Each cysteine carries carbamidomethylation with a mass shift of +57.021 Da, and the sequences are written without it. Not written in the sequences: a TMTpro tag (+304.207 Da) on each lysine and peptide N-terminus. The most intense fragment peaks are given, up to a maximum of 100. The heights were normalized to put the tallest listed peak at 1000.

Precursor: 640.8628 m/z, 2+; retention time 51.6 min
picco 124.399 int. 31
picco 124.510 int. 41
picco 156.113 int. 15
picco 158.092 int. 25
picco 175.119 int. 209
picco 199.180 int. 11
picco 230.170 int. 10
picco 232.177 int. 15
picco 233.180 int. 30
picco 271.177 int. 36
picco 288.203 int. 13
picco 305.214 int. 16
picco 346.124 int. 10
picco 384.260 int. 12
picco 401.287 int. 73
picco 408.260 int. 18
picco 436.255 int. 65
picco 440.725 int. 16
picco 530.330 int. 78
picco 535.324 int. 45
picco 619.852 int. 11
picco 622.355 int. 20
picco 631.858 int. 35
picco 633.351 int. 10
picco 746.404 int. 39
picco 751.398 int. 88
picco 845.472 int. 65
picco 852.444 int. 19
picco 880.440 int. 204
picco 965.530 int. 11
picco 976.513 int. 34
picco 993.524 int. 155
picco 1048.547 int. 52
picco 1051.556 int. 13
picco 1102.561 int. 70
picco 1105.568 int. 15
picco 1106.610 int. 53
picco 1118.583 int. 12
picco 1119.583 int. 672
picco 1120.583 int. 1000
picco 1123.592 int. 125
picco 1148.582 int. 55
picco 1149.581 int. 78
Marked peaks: y1 175.119; y2 288.203; y3 401.287; y4 530.330; y6 746.404; y7 845.472; b1 436.255; b2 535.324; b3 622.355; b4 751.398; b5 880.440; b6 993.524; b7 1106.610; y1-17 158.092; y2-17 271.177; y3-17 384.260; a1 408.260; a5 852.444; a6 965.530; precursor-18^2+ 631.858; SEE internal 346.124; tag ion 305.214
Putative peptide: MVSEELIR
Conf.: 99%
Precursor mass error: -1.6 ppm
Explained intensity: 36%
Bonds covered: 7 of 7
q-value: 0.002
Protein match: Serine/threonine-protein kinase mTOR (Mtor, Q9JLN9)
Taxon: Mus musculus
Specificity: one end was not made by the enzyme
Order not fixed by the main ion series: none

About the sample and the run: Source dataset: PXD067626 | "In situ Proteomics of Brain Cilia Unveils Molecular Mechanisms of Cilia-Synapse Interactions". Organism of origin: Mus musculus. Protease used: trypsin. Fragmentation technique: HCD.